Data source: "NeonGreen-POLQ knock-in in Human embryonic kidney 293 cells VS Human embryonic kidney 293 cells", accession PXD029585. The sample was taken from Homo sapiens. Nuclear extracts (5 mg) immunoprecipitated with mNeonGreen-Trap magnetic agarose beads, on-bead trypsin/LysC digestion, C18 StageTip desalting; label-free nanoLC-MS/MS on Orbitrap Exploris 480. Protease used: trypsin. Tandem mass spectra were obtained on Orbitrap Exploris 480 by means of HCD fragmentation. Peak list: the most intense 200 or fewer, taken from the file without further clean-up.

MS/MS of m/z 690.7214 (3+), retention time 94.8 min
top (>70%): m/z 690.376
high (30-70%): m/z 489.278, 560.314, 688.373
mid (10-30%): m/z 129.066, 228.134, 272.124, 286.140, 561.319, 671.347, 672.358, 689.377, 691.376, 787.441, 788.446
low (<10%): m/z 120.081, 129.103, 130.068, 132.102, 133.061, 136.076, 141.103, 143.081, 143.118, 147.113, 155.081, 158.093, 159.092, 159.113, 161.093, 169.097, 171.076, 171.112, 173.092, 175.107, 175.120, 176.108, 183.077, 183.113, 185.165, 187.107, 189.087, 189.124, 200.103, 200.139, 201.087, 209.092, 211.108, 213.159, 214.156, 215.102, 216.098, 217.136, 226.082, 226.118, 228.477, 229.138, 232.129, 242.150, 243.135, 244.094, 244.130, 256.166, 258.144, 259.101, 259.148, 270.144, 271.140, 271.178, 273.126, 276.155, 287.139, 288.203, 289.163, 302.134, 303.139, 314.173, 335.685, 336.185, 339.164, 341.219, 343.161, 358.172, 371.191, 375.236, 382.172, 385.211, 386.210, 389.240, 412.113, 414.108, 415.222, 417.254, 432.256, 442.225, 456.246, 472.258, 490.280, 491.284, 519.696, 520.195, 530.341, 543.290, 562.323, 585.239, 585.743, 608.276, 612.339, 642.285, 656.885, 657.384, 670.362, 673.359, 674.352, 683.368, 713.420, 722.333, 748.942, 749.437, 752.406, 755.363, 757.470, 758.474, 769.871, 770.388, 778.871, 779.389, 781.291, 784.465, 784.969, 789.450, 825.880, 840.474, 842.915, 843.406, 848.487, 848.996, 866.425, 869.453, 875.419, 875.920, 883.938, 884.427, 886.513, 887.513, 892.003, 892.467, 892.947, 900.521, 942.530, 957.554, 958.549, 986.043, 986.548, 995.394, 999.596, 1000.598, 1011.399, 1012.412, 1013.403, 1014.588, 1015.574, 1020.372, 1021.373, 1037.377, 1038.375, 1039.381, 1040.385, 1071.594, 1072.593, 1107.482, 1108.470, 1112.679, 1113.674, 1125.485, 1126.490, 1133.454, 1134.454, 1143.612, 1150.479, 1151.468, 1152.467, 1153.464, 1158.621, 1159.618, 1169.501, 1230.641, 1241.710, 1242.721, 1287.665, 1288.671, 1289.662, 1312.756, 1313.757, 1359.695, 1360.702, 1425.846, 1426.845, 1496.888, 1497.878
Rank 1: VSTSQAAIAELLENIIKNR
Confidence in the match: 0.90
Other possibilities: none close
PTMs: none; Elemental formula: C89H156N26O30; Calculated mass: 2069.1481 Da; Error: -2.7 ppm; Bonds covered: 17 of 18; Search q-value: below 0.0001; From protein: DEP domain-containing protein 1A (DEPDC1, Q5TB30); Location: 735-753; Protein's organism: Homo sapiens; Observed mass: 2069.142 Da; Order taken from the database: N14-I15
Annotation: [(158.093, "y1-NH3"), (159.113, "a2"), (169.097, "b2-H2O"), (175.120, "y1"), (187.107, "b2"), (270.144, "b3-H2O"), (289.163, "y2"), (417.254, "y3"), (530.341, "y4"), (656.885, "y11++"), (657.384, "y11++ isotope"), (713.420, "y12++"), (748.942, "y13++"), (749.437, "y13++ isotope"), (757.470, "y6"), (758.474, "y6 isotope"), (784.465, "y14++"), (784.969, "y14++ isotope"), (848.487, "y15++"), (848.996, "y15++ isotope"), (886.513, "y7"), (887.513, "y7 isotope"), (892.003, "y16++"), (942.530, "y17++"), (986.043, "y18++"), (986.548, "y18++ isotope"), (999.596, "y8"), (1000.598, "y8 isotope"), (1112.679, "y9"), (1113.674, "y9 isotope"), (1241.710, "y10"), (1242.721, "y10 isotope"), (1312.756, "y11"), (1313.757, "y11 isotope"), (1425.846, "y12"), (1426.845, "y12 isotope"), (1496.888, "y13")]